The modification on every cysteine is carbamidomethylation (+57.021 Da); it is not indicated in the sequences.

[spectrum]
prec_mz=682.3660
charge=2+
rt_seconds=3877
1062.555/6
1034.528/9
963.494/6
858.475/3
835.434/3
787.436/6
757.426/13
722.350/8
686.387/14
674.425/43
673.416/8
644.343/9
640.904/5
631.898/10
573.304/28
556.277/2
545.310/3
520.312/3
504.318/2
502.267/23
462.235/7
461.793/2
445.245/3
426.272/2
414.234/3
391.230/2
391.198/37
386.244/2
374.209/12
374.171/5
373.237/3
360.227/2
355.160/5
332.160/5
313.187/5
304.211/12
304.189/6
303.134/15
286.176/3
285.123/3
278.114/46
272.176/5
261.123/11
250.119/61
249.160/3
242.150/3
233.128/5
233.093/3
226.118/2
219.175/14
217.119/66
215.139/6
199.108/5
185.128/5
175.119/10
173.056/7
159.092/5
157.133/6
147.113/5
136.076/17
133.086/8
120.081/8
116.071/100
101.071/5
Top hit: NYIAPYLQAITP (prob. 0.99)
Mods: none
Chemical formula: C65H98N14O18
Calculated monoisotopic mass: 1362.7184 Da
Intensity explained: 69%
Bonds covered: 9 of 11
Source protein: Slr0023 protein (slr0023, Q55441)
Residues: 193-204
Taxon: Synechocystis sp.
Residues whose order the peaks leave open: N1-Y2, P5-Y6
Peak identities:
101.071 → imm Q
116.071 → y(1)
136.076 → imm Y
157.133 → internal-IA-CO
185.128 → internal-IA
199.108 → y(2)-H2O
215.139 → internal-IT
217.119 → y(2)
233.128 → internal-PY-CO
242.150 → internal-LQ
250.119 → a(2)
261.123 → internal-PY
278.114 → b(2)
286.176 → internal-AIT
313.187 → internal-LQA
332.160 → internal-APY
374.171 → b(3)-NH3
374.209 → internal-PYL
391.198 → b(3)
414.234 → internal-QAIT
426.272 → internal-LQAI
445.245 → internal-YIAP
462.235 → b(4)
502.267 → internal-PYLQ
573.304 → internal-PYLQA
686.387 → internal-PYLQAI
722.350 → b(6)
787.436 → y(7)-H2O
835.434 → b(7)
963.494 → b(8)
1034.528 → b(9)

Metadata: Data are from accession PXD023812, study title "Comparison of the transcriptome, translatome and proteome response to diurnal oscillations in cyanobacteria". The biological material was derived from Synechocystis sp. PCC 6803 substr. GT-I. Conditions of this sample: strain: PCC 6803 substrain GT-I; material: cells; medium: BG-11; setting: turbidostat photobioreactor, artificial day-night light regime, 7% CO2. Enzyme: trypsin. MS2 spectra: HCD, acquired on Q Exactive HF.